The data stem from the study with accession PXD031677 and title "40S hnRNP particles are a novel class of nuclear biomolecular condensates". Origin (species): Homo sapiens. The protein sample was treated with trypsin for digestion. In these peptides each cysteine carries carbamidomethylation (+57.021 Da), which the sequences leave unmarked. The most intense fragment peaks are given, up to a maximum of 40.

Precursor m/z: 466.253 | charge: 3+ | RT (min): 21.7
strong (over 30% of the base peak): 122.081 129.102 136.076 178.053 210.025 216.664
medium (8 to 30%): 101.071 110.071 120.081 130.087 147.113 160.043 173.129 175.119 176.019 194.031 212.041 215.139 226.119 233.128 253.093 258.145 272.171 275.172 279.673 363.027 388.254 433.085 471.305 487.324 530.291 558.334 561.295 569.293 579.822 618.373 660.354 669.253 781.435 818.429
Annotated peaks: y1 147.113; y2 275.172; y3 388.254; y4 487.324; b2 253.093; b6 669.253; y1-H2O 129.102; y1-NH3 130.087; y2-NH3 258.145; imm. Q 101.071; imm. H 110.071
Candidate peptides:
#1 DHDSVDKIVIQK - very strong, 99%
Formula: C60H101N17O21
Monoisotopic mass: 1395.7358 Da
Explained intensity: 29%
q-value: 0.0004
Observed mass: 1395.737 Da
Peptide ends: one end was not made by the enzyme
Order not shown by the fragments: D1-H2, D3-D6, K7-I8